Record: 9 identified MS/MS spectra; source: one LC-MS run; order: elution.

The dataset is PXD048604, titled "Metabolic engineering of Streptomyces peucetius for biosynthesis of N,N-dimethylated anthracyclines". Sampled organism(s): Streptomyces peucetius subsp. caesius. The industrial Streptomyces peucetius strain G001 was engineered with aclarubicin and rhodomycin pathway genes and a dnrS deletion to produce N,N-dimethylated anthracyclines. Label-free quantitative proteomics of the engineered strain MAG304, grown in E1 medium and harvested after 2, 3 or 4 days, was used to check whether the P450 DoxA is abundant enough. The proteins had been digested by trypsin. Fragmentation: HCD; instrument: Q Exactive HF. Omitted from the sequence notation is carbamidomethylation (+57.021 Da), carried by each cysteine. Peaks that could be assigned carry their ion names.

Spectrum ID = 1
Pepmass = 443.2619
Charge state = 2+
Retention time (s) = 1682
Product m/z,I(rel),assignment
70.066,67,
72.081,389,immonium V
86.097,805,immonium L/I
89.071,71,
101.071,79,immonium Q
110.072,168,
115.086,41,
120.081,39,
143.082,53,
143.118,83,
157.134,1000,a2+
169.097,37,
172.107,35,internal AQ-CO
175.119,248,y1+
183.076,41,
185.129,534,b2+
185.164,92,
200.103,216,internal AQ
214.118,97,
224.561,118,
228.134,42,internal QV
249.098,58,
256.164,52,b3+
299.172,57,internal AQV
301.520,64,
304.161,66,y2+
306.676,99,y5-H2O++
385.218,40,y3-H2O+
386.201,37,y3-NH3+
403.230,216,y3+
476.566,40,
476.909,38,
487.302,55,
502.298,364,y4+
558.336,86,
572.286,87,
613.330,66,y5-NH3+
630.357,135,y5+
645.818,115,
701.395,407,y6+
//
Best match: ALAQVVER (99%)
Explained intensity: 77% | Backbone bonds with an ion: 6 of 7 | Residues the ladder does not order: A1-L2

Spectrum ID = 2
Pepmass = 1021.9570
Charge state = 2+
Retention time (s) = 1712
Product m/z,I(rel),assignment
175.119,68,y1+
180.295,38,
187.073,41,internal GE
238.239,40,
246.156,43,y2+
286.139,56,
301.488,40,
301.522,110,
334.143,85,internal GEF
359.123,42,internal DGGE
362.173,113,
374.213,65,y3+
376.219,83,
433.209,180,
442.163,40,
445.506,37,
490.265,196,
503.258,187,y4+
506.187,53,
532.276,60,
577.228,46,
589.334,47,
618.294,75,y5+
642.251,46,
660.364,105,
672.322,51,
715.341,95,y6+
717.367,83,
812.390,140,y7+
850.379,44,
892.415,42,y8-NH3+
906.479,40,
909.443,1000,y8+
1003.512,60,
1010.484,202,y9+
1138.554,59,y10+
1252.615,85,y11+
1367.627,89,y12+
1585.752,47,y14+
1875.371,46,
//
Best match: VDGGEFADNQTPPPDEQAR (99%)
Explained intensity: 59% | Backbone bonds with an ion: 13 of 18 | Species: Streptomyces peucetius | Residues the ladder does not order: V1-E5, F6-A7

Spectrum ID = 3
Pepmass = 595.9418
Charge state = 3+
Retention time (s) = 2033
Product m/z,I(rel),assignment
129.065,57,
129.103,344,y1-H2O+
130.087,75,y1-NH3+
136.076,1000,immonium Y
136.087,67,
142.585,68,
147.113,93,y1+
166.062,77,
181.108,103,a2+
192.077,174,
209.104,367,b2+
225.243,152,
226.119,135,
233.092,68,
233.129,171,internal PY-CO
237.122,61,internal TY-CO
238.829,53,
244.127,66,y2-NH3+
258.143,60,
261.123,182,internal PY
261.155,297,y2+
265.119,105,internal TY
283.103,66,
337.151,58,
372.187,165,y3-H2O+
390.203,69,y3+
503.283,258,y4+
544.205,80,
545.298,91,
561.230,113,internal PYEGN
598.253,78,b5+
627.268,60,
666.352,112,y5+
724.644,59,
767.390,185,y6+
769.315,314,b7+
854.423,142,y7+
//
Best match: AHPYEGNYSTYLENK (99%)
Explained intensity: 76% | Backbone bonds with an ion: 10 of 14 | Residues the ladder does not order: A1-H2, P3-E5, G6-N7

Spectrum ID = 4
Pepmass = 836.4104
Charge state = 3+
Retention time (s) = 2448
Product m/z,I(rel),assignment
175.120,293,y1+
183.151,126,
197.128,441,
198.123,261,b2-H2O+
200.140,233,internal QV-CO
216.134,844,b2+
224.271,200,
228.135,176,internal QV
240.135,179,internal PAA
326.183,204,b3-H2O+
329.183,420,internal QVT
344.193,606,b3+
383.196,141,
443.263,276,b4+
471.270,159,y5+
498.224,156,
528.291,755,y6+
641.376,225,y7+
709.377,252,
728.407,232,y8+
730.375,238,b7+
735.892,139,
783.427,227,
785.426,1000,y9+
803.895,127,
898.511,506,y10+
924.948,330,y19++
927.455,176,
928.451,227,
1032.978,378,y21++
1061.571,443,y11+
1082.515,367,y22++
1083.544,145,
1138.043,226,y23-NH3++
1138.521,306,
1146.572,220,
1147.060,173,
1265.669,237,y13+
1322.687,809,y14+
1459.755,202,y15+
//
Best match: SKQVTDACGTHGGFYLGSIGGPAAR (99%)
Explained intensity: 76% | Backbone bonds with an ion: 16 of 24 | Residues the ladder does not order: S1-K2, T5-D6, C8-T10, G13-F14, G21-A24

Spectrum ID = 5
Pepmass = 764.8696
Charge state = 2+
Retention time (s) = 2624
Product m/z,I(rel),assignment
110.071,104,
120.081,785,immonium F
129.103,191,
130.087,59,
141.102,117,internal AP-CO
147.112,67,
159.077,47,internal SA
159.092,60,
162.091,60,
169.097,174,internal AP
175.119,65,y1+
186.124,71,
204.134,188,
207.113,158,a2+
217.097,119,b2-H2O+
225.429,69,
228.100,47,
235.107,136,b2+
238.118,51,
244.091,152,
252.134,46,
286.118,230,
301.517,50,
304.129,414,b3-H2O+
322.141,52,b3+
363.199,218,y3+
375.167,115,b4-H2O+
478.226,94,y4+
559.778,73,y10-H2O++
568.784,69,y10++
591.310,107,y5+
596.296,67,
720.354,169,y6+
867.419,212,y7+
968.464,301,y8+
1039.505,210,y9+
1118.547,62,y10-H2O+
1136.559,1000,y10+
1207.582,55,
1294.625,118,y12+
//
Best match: FSSAPATFELDTSR (99%)
Explained intensity: 75% | Backbone bonds with an ion: 11 of 13 | Residues the ladder does not order: F1-S2, T12-S13

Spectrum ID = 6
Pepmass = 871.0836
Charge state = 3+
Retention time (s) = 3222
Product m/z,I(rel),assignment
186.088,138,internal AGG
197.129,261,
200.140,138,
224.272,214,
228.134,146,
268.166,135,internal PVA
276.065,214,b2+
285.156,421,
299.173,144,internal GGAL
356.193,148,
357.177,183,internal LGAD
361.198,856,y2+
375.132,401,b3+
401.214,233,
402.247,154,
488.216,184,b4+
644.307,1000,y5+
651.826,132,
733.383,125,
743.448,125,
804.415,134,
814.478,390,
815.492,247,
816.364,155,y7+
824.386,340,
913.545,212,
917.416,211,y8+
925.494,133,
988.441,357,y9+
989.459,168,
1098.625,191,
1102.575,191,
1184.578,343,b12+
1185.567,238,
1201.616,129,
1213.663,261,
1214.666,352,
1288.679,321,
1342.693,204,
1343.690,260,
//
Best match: CDVLVNNAGGALGADPVATGDPADWR (90%)
Explained intensity: 42% | Backbone bonds with an ion: 9 of 25 | Species: Streptomyces peucetius | Residues the ladder does not order: C1-D2, V5-L12, G13-V17, G20-D21, P22-D24, W25-R26

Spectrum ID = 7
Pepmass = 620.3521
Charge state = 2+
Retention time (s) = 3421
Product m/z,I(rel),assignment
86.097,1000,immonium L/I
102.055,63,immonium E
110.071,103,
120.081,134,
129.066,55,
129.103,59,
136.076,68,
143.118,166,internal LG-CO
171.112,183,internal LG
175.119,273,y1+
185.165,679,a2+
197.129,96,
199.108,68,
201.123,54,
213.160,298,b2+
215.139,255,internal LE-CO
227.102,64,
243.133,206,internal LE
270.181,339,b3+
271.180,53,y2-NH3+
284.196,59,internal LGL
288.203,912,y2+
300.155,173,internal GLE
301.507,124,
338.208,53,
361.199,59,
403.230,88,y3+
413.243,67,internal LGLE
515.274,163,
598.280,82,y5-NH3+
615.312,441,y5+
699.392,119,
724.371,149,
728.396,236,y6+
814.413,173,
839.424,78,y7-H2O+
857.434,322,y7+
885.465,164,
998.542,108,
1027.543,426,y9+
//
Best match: VLGLELPDDIR (99%)
Explained intensity: 78% | Backbone bonds with an ion: 8 of 10 | Species: Streptomyces peucetius | Residues the ladder does not order: V1-L2, P7-D8

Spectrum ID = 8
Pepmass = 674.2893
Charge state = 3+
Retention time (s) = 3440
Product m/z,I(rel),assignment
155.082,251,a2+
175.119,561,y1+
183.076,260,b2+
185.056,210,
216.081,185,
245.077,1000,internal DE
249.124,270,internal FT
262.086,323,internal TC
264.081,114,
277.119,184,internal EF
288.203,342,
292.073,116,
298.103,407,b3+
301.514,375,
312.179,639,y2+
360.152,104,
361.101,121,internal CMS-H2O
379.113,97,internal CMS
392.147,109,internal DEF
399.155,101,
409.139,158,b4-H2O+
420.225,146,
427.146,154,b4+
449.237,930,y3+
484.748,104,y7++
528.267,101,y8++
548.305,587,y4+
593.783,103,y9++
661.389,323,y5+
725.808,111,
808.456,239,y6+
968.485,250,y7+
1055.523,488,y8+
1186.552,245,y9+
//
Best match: [-17.0265]-QADEFTCMSCFLVHHR (99%)
Explained intensity: 81% | Backbone bonds with an ion: 12 of 15 | Species: Streptomyces peucetius | Residues the ladder does not order: Q1-A2, F5-C7

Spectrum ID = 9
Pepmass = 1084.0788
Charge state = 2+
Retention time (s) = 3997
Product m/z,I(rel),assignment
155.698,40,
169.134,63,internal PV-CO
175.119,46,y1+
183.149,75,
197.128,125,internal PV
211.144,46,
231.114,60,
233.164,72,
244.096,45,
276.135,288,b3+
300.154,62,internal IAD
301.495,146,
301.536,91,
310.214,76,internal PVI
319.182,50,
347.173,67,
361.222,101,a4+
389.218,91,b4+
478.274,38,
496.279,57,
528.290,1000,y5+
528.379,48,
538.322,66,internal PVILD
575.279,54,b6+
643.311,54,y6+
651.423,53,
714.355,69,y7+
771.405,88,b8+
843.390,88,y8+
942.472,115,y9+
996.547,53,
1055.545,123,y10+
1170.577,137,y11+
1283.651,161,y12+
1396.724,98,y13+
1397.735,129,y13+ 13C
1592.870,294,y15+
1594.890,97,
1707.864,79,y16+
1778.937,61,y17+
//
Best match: AGFIADPVILDLVEADPQGAR (99%)
Explained intensity: 77% | Backbone bonds with an ion: 14 of 20 | Species: Streptomyces peucetius | Residues the ladder does not order: A1-F3, P7-V8, P17-A20